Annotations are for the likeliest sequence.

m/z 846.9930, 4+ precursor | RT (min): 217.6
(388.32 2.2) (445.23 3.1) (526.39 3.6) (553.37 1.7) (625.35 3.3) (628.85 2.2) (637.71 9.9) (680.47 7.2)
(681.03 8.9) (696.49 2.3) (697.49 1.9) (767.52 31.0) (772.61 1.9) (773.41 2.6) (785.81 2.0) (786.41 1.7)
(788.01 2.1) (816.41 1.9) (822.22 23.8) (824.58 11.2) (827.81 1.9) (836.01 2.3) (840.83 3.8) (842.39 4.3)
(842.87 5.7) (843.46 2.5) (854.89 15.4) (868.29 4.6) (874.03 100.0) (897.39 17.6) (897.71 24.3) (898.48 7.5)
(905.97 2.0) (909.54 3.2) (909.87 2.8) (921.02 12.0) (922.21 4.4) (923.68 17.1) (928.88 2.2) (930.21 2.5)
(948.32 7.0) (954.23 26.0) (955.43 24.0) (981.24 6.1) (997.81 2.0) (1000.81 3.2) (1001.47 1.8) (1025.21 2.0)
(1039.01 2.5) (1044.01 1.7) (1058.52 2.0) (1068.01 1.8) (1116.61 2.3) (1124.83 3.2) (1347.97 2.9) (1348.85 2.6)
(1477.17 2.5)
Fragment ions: y3 +VNR = 388.32 | y4 +G = 445.23 | y12(2+) = 628.85 | y17(3+) = 637.71 | y23(3+) = 854.89 | y25(3+) +AG = 897.39 | y26(3+) +A = 921.02 | y27(3+) +V = 954.23 | b6 = 625.35 | b7 +A = 696.49 | b8 +A = 767.52 | b9 +G = 824.58 | b10 +V = 923.68 | b14 = 1347.97 | b14 M+1 = 1348.85
ID: ADILIVAAGVPDLVKPEWIKPGAC[Carbamidomethyl]VIDVGVNR
ID confidence: high, 99%
Modifications: carbamidomethylation on C24 | Theoretical neutral mass: 3383.8639 Da | Matched intensity: 35% | Bonds covered: 11 of 31 | Observed mass: 3383.943 Da | Residues whose order the peaks leave open: A1-I5, P11-V14, P16-K20, P21-V28, V30-R32

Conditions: The origin of the sample is Desulfosarcina variabilis str. Montpellier. The protease used was trypsin. The mass spectrometer used for acquisition was Bruker Daltonics amaZon series. MS2 resolution: low (0.5 m/z tolerance).